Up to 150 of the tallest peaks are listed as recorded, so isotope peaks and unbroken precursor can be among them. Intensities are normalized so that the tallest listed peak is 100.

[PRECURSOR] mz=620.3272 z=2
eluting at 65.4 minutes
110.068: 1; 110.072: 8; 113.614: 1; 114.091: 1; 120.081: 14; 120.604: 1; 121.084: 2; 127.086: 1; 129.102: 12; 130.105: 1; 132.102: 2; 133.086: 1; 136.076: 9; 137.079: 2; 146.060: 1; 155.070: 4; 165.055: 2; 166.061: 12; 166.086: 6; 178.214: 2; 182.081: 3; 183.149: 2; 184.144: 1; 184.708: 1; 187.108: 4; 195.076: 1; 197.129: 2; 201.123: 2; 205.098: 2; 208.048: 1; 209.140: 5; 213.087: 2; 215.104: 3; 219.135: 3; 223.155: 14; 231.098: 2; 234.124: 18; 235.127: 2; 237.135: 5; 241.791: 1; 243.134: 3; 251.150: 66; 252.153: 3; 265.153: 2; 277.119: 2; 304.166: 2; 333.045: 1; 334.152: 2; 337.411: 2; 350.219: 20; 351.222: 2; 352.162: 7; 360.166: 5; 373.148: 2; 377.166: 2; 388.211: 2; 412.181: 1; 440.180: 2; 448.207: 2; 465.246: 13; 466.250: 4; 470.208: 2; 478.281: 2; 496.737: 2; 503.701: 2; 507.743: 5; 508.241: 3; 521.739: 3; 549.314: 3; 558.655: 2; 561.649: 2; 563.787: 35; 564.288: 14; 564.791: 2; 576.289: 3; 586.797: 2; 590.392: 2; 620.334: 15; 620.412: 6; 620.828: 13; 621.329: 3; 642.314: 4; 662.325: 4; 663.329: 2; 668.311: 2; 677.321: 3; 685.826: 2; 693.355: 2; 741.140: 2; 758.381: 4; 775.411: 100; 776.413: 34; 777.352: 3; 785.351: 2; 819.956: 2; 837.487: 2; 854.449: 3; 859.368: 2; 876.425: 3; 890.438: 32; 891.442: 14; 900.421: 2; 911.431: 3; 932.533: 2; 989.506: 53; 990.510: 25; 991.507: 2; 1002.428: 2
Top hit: LHVDPENFRL
Certainty: near certain, 99%
Could also be: none
PTMs: none | Chemical formula: C56H86N16O16 | Calculated mass: 1238.6408 Da | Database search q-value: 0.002
What each peak is:
- y6, 775.41
- b2, 251.15
- y8, 989.51
- y9²⁺, 563.79
- y6 M+1, 776.41
- y7, 890.44
- y8 M+1, 990.51
- b3, 350.22
- y9²⁺ M+1, 564.29
- y7 M+1, 891.44
- a2, 223.16
- immonium F, 120.08
- b4, 465.25
- immonium H, 110.07
- internal HVD, 352.16
- internal HV-CO, 209.14
- internal HV, 237.14
- y6-NH3, 758.38
- b4 M+1, 466.25
- internal VD-CO, 187.11
- b2 M+1, 252.15
- y4, 549.31
- internal VD, 215.10
- b3 M+1, 351.22
- internal DP, 213.09
- y1, 132.10
- y9²⁺ M+2, 564.79
- y8 M+2, 991.51
- y6²⁺, 388.21
- immonium F M+1, 121.08
- y1-H2O, 114.09

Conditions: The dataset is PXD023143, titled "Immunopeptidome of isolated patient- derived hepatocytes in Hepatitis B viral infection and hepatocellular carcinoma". The sample analysed here came from Homo sapiens. Conditions of this sample: extract: HLA-I bound peptides (immunoprecipitation). Note that the peptides were measured with no protease digestion. Mass spectrometer Orbitrap Fusion Lumos, fragmentation HCD.